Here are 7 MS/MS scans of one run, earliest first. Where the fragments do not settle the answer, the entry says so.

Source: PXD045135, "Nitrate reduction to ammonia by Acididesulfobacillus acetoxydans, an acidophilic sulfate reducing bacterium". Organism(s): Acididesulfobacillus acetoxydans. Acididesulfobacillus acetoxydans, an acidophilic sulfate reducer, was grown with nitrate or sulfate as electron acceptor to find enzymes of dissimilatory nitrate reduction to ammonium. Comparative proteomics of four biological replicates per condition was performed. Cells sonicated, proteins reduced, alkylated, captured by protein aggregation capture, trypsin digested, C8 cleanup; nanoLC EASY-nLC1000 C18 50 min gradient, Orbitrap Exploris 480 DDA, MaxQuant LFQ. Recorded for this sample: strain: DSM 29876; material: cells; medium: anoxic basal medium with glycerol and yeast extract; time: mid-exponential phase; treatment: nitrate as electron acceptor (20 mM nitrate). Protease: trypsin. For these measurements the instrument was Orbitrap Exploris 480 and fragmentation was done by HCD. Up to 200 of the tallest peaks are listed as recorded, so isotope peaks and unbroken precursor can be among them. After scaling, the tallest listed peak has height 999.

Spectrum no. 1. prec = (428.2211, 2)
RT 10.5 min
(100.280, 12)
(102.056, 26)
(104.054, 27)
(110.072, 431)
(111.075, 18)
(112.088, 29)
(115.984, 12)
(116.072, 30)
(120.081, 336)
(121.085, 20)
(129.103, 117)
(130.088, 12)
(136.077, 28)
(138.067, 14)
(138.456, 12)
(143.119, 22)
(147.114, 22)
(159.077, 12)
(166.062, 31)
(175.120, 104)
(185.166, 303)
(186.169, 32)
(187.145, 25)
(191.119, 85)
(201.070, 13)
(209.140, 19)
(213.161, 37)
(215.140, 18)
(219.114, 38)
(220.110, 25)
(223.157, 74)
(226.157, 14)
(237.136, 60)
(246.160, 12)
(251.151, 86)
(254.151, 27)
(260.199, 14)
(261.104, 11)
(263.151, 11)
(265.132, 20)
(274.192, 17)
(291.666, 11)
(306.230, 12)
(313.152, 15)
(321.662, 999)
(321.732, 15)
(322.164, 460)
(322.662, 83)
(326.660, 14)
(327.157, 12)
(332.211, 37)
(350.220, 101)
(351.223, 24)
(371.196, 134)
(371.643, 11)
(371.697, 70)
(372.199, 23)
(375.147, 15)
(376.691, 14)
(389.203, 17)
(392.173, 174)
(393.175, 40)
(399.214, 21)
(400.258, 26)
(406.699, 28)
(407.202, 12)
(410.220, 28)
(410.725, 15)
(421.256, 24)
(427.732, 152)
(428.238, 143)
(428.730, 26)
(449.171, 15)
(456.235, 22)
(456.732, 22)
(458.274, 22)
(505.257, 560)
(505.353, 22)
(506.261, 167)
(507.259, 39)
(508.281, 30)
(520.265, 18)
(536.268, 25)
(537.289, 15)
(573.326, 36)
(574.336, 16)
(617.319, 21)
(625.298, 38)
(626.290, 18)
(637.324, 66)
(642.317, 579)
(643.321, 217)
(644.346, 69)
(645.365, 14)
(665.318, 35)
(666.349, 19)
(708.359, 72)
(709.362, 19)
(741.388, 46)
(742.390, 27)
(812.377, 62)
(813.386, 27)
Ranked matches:
#1 FAETM[+15.9949]IK, probability 0.90
Matched intensity: 12% | Cleavages seen: 5 of 6 | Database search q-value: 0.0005
Peaks accounted for: 102.06 immonium E, 104.05 immonium M, 120.08 immonium F, 121.09 immonium F iso1, 129.10 y1-18, 130.09 y1-17, 147.11 y1, 191.12 a2, 219.11 b2, 260.20 y2, 508.28 y4, 573.33 y5-64, 637.32 y5, 708.36 y6, 709.36 y6 iso1

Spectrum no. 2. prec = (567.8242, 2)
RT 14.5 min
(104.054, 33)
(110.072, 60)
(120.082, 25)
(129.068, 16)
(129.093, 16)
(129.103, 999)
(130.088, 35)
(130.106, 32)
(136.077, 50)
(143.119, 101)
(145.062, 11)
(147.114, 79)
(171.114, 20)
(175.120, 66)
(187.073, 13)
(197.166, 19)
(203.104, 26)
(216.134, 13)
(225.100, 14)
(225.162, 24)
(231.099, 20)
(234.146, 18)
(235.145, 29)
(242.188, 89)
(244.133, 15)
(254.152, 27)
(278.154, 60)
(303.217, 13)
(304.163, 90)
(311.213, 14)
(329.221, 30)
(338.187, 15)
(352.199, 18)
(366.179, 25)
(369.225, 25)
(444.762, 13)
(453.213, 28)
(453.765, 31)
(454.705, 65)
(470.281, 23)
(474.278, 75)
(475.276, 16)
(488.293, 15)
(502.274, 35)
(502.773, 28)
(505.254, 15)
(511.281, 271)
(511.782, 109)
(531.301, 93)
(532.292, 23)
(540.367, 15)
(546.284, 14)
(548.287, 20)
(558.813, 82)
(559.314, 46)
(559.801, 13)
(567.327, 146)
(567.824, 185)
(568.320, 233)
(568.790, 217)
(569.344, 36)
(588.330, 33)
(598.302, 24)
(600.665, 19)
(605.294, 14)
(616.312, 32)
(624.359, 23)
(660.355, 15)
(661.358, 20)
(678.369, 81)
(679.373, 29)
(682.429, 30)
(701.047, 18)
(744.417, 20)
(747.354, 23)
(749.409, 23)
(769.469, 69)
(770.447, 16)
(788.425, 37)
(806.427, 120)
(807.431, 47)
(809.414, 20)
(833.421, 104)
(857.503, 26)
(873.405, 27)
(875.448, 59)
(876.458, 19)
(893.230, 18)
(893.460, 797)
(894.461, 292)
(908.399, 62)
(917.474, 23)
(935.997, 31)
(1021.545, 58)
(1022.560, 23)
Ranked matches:
#1 IKSGAFGPVMK, probability 0.99
Matched intensity: 62% | Cleavages seen: 9 of 10 | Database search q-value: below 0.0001
Peaks accounted for: 104.05 immonium M, 120.08 immonium F, 129.07 int(GA), 129.10 y1-18, 130.09 y1-17, 130.11 y1-18 iso1, 145.06 int(SG), 147.11 y1, 216.13 int(KS), 225.16 b2-17, 242.19 b2, 254.15 int(GPV), 278.15 y2, 311.21 b3-18, 329.22 b3, 474.28 y4, 502.27 y10-18^2, 502.77 y10-18^2 iso1, 511.28 y10^2, 511.78 y10^2 iso1, 531.30 y5, 558.81 precursor-18^2, 559.31 precursor-18^2 iso1, 567.82 precursor^2, 678.37 y6, 679.37 y6 iso1, 749.41 y7, 806.43 y8, 807.43 y8 iso1, 875.45 y9-18, 876.46 y9-18 iso1, 893.46 y9, 894.46 y9 iso1

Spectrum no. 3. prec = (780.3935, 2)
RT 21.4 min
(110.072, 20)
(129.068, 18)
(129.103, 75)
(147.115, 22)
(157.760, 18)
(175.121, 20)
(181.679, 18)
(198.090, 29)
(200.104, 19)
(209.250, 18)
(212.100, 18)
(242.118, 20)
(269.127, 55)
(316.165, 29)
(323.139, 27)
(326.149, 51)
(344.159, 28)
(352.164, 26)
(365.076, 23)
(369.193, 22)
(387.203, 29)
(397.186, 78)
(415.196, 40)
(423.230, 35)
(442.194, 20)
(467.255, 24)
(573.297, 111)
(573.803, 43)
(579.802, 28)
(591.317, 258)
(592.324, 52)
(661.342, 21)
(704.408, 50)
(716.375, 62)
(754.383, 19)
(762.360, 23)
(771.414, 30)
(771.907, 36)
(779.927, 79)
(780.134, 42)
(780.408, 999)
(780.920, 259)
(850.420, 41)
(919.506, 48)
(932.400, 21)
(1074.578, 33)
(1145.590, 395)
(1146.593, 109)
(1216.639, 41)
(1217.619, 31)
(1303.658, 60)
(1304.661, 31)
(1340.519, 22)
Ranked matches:
#1 GAAGSAPENTLPAFEK, probability 0.99
Matched intensity: 46% | Cleavages seen: 10 of 15 | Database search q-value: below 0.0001
Peaks accounted for: 129.07 b2, 129.10 y1-18, 147.12 y1, 200.10 b3, 316.17 a5, 326.15 b5-18, 344.16 b5, 387.20 a6, 397.19 b6-18, 415.20 b6, 423.23 y3, 442.19 int(PENT), 573.30 y10^2, 573.80 y10^2 iso1, 591.32 y5, 592.32 y5 iso1, 704.41 y6, 716.38 y14^2, 919.51 y8, 1145.59 y10, 1146.59 y10 iso1, 1216.64 y11, 1303.66 y12, 1304.66 y12 iso1

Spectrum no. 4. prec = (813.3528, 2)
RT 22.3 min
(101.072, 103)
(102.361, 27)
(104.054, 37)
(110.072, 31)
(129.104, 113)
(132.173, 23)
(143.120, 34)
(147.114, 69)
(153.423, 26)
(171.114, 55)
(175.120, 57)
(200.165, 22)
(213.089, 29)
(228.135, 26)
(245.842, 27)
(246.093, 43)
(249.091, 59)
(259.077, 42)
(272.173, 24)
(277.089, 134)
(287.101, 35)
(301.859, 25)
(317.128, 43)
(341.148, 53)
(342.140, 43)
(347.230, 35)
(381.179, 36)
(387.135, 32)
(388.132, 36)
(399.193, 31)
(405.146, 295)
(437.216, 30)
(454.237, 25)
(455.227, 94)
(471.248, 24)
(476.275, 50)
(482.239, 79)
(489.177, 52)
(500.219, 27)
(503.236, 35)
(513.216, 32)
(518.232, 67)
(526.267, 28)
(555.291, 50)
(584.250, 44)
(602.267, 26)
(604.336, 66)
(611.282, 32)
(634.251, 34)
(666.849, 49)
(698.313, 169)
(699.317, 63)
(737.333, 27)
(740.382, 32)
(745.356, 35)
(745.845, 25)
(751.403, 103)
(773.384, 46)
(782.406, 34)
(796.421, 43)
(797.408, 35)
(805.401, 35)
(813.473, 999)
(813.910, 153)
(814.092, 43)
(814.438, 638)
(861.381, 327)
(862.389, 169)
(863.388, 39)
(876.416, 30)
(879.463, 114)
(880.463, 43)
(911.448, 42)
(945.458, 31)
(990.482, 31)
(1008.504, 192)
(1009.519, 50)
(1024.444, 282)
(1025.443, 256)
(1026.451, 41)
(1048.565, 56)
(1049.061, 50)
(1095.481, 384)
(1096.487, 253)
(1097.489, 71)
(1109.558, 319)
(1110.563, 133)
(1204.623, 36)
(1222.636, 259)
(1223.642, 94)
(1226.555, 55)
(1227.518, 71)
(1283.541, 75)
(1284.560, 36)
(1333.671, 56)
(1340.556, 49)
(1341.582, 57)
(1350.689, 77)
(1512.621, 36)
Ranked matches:
#1 LGDGGMAYYSESGYR, probability 0.99
Matched intensity: 31% | Cleavages seen: 11 of 14 | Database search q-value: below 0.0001
Peaks accounted for: 104.05 immonium M, 143.12 a2, 171.11 b2, 175.12 y1, 246.09 int(GGM), 287.10 int(GDGG), 317.13 int(GGMA), 482.24 y4, 513.22 b6-18, 584.25 b7-18, 602.27 b7, 611.28 y5, 698.31 y6, 699.32 y6 iso1, 861.38 y7, 862.39 y7 iso1, 863.39 y7 iso2, 1024.44 y8, 1025.44 y8 iso1, 1026.45 y8 iso2, 1095.48 y9, 1096.49 y9 iso1, 1097.49 y9 iso2, 1283.54 y11, 1340.56 y12, 1512.62 y14
Looks chimeric with: M[+15.9949]EQLTEQFQETVK/2 at m/z 813.89, with 147.11 y1, 277.09 b2, 347.23 y3, 405.15 b3, 476.28 y4, 518.23 b4, 604.34 y5, 751.40 y6, 879.46 y7, 1008.50 y8, 1109.56 y9, 1222.64 y10, 1350.69 y11

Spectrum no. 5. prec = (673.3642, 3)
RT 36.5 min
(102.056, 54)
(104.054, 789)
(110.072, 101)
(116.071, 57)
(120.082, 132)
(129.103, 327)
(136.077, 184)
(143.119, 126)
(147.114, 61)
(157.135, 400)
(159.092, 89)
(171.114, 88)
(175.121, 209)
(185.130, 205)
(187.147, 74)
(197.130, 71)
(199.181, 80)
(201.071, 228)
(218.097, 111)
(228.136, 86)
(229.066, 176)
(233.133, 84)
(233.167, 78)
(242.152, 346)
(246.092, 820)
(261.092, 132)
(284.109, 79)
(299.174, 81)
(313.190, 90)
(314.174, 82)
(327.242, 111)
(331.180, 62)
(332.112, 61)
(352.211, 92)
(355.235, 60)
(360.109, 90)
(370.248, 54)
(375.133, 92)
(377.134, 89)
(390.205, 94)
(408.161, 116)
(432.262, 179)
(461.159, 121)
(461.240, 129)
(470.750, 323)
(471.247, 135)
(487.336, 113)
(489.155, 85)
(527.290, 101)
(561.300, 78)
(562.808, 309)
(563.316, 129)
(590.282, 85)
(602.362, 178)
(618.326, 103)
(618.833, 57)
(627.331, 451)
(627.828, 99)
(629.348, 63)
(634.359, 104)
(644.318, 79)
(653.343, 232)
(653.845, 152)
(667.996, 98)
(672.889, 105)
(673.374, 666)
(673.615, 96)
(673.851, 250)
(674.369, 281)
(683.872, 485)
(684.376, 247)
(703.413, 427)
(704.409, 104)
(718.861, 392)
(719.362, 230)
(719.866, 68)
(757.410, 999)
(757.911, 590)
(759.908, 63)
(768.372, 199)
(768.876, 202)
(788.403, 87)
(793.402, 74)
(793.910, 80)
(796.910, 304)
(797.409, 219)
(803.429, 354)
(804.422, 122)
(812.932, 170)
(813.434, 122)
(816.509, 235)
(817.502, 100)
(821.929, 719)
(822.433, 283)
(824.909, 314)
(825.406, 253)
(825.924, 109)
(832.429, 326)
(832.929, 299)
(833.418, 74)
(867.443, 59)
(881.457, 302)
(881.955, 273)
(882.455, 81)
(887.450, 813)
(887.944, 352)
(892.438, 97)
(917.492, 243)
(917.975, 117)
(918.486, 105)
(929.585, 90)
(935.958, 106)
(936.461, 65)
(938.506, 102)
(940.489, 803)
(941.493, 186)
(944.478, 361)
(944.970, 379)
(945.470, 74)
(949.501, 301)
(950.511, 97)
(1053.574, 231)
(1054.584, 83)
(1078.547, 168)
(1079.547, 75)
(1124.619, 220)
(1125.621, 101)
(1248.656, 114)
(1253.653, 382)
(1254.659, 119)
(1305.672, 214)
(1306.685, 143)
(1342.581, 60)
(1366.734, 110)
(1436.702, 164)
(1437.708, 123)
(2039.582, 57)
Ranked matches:
#1 ALGLAGVMGGLESEVTEKTR, probability 0.99
Matched intensity: 24% | Cleavages seen: 11 of 19 | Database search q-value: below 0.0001
Peaks accounted for: 102.06 immonium E, 104.05 immonium M, 157.14 a2, 175.12 y1, 185.13 b2, 228.14 int(AGV), 242.15 b3, 299.17 int(GLAG), 327.24 a4, 355.24 b4, 634.36 y5, 653.34 y12^2, 653.85 y12^2 iso1, 718.86 y13^2, 719.36 y13^2 iso1, 719.87 y13^2 iso2, 788.40 y15-17^2, 796.91 y15^2, 797.41 y15^2 iso1, 832.43 y16^2, 832.93 y16^2 iso1, 917.49 y18^2, 949.50 y8, 950.51 y8 iso1, 1078.55 y9, 1079.55 y9 iso1, 1248.66 y11, 1305.67 y12, 1306.69 y12 iso1, 1436.70 y13, 1437.71 y13 iso1
Looks chimeric with: MNMEFIEAIHELEKER/3 at m/z 673.66, with 246.09 b2, 377.13 b3, 432.26 y3, 561.30 y4, 803.43 y6, 940.49 y7, 1053.57 y8, 1124.62 y9, 1253.65 y10

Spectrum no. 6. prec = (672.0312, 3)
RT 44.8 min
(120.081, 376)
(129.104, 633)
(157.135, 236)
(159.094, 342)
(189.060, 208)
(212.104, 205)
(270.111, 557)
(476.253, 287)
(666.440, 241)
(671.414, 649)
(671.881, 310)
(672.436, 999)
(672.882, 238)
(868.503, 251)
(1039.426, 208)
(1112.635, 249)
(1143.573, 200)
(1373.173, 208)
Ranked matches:
#1 GPDLPVWHMLAMPPALLR, probability 0.60
#2 anything else, probability 0.40
Peaks accounted for: 159.09 immonium W, 270.11 b3, 666.44 y6, 868.50 y8, 1112.64 y10

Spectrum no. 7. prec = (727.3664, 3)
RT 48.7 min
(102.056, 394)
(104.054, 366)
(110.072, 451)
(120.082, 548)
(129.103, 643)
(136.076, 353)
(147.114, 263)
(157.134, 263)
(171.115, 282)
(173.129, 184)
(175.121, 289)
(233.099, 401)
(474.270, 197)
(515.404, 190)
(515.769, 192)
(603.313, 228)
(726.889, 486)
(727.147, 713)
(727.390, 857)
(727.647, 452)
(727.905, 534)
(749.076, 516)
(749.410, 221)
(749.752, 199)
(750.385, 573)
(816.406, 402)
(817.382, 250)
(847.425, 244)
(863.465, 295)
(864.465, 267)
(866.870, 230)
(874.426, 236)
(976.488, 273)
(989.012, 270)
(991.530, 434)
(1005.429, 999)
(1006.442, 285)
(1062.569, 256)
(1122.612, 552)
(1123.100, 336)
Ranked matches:
#1 EARAEGFEDIAQLFEEVAR, probability 0.90
Matched intensity: 30% | Cleavages seen: 8 of 18 | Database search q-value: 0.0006
Peaks accounted for: 102.06 a1, 120.08 immonium F, 175.12 y1, 474.27 y4, 603.31 y5, 750.39 y6, 863.47 y7, 864.47 y7 iso1, 991.53 y8, 1005.43 b9, 1062.57 y9